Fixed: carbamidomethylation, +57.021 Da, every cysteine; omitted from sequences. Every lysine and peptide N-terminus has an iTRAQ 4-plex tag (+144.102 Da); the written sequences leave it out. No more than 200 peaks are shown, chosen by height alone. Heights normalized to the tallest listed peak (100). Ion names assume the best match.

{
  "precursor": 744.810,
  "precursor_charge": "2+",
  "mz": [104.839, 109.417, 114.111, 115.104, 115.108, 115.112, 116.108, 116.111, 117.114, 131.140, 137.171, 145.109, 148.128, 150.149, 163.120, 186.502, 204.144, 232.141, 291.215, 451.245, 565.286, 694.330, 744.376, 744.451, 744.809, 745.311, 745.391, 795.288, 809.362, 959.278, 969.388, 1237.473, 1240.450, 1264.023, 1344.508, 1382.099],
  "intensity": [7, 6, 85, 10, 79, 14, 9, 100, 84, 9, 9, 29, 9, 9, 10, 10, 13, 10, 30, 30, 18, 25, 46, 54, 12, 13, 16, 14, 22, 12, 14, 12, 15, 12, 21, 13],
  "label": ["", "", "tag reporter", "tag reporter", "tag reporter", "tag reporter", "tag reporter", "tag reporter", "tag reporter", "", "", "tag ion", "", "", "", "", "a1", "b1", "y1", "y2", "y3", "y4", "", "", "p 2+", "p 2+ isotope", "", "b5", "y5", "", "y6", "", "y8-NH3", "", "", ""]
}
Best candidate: SQCCDENCK (confidence 0.99)
Modifications: only the fixed ones
Molecular formula: C50[13C]6H93N17[15N]2O22S3
Share of listed intensity explained: 71%
Bond coverage: 7 of 8
Protein match: Disintegrin and metalloproteinase domain-containing protein 1b (Adam1b, Q8R534)
Protein's organism: Mus musculus
Observed mass: 1487.605 Da
Stretches of unproven order: Q2-C3

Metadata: Derived from Mus musculus. Recorded for this sample: material: sperm; itraq mix: Cmtm4 knockout and wild type. Proteins were subjected to digestion with trypsin. The data come from Q Exactive.